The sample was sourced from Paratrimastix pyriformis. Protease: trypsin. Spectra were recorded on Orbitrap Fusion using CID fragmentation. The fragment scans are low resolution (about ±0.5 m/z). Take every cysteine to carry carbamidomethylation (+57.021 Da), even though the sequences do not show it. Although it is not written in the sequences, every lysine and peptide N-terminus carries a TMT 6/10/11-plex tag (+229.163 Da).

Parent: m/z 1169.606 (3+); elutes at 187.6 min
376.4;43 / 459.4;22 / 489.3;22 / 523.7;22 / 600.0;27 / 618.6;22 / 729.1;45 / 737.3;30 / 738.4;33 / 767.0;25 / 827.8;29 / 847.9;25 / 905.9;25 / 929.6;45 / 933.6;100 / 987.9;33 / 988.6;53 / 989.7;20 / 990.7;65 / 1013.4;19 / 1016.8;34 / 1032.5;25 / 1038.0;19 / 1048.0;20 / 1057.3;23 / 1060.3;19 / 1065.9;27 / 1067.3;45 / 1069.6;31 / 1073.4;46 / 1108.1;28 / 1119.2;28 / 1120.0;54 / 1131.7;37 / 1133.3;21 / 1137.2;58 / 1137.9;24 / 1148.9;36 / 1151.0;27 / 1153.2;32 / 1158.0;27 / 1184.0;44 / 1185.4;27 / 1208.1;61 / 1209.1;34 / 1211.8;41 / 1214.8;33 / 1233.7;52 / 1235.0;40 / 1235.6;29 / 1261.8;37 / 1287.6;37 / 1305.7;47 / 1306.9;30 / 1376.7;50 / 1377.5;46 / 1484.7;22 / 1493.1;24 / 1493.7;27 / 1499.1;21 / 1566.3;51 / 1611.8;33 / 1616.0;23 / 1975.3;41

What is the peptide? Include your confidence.
SLGYVTDDMTDALTYVGVAADEGPVTLFK
Posterior probability: 99%

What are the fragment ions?
y6 933.6 | y7 990.7 | b20++ 1137.2 | y8 1120.0 | b28++ 1566.3 | y11 1376.7 | y10 1305.7 | y11 M+1 1377.5 | b15-H2O++ 929.6 | y1 376.4 | b9 1211.8 | y9 1235.0 | b23++ 1287.6 | y20++ 1148.9 | b17++ 1016.8 | b13 1611.8 | b16++ 987.9 | b18++ 1065.9 | b14-H2O++ 847.9 | y13++ 767.0 | b27++ 1493.1 | b18-H2O++ 1057.3 | y2 523.7 | a3 459.4

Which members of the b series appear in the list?
b9, b13, b16, b17, b18, b20, b23, b27 and b28.

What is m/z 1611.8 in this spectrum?
m/z 1611.8 is assigned as b13, that is, the first 13 residues (SLGYVTDDMTDAL), charge 1+.

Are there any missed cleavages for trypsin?
Zero missed sites.